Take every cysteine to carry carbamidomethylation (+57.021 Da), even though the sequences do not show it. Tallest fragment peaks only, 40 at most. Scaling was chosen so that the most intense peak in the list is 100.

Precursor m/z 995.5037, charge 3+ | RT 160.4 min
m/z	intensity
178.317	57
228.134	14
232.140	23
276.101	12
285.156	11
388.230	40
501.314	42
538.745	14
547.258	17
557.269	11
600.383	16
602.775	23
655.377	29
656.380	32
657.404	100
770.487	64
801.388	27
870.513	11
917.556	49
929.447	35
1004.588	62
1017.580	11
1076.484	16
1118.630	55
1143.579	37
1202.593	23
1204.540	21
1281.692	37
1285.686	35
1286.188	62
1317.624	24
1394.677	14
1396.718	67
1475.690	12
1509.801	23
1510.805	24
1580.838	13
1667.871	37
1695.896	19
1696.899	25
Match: VDREGPFQM(+15.99)QISALDYNSFLGVIGVGR
Conf.: 0.99
Elemental formula: C132H206N36O41S | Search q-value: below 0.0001 | Neutral mass: 2983.489 Da
Explained peaks: 232.14 y2 | 276.10 int. QM(+15.99) | 388.23 y4 | 501.31 y5 | 538.75 b9^2 | 557.27 b5 | 600.38 y6 | 602.78 b10^2 | 657.40 y7 | 770.49 y8 | 801.39 b7 | 917.56 y9 | 929.45 b8 | 1004.59 y10 | 1076.48 b9 | 1118.63 y11 | 1204.54 b10 | 1281.69 y12 | 1317.62 b11 | 1396.72 y13 | 1475.69 b13 | 1509.80 y14 | 1510.81 y14 isotope | 1580.84 y15 | 1667.87 y16

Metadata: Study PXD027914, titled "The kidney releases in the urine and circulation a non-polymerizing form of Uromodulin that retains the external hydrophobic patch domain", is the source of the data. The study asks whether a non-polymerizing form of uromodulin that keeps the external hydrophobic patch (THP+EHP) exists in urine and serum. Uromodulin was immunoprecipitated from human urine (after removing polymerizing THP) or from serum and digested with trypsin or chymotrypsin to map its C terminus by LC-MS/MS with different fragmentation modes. The sample: organism: Homo sapiens; method: Orbitrap Fusion Lumos, trypsin digest, EThcD. Digest: trypsin. The peptide ions were fragmented by HCD.